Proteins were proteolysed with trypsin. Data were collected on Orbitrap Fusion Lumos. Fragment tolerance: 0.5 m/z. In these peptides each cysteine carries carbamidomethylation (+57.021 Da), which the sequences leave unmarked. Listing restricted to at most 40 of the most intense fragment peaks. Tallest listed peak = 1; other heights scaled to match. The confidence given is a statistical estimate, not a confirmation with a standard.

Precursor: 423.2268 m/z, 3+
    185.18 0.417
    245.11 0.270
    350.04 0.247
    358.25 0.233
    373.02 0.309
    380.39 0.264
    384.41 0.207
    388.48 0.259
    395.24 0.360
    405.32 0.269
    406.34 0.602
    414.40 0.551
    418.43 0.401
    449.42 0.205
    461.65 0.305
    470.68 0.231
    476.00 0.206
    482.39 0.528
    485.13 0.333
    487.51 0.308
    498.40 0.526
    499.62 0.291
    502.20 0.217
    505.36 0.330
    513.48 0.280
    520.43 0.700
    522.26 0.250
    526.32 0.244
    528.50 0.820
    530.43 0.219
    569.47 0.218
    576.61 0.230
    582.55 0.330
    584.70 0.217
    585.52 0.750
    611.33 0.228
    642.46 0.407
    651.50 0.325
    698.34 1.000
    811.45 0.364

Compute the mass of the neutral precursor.
A neutral mass of 1266.659 Da follows from (m/z − 1.00728) × 3.

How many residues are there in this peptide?
A total of 11 residues.

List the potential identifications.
{"VLDEISEHGIR": "very strong"}

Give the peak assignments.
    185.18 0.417 [a2+]
    245.11 0.270 [?]
    350.04 0.247 [y6++]
    358.25 0.233 [?]
    373.02 0.309 [?]
    380.39 0.264 [?]
    384.41 0.207 [?]
    388.48 0.259 [?]
    395.24 0.360 [?]
    405.32 0.269 [?]
    406.34 0.602 [y7++]
    414.40 0.551 [?]
    418.43 0.401 [?]
    449.42 0.205 [?]
    461.65 0.305 [?]
    470.68 0.231 [y8++]
    476.00 0.206 [?]
    482.39 0.528 [y4+]
    485.13 0.333 [?]
    487.51 0.308 [?]
    498.40 0.526 [?]
    499.62 0.291 [?]
    502.20 0.217 [?]
    505.36 0.330 [?]
    513.48 0.280 [?]
    520.43 0.700 [?]
    522.26 0.250 [?]
    526.32 0.244 [?]
    528.50 0.820 [y9++]
    530.43 0.219 [?]
    569.47 0.218 [?]
    576.61 0.230 [?]
    582.55 0.330 [?]
    584.70 0.217 [y10++]
    585.52 0.750 [?]
    611.33 0.228 [y5+]
    642.46 0.407 [?]
    651.50 0.325 [?]
    698.34 1.000 [y6+]
    811.45 0.364 [y7+]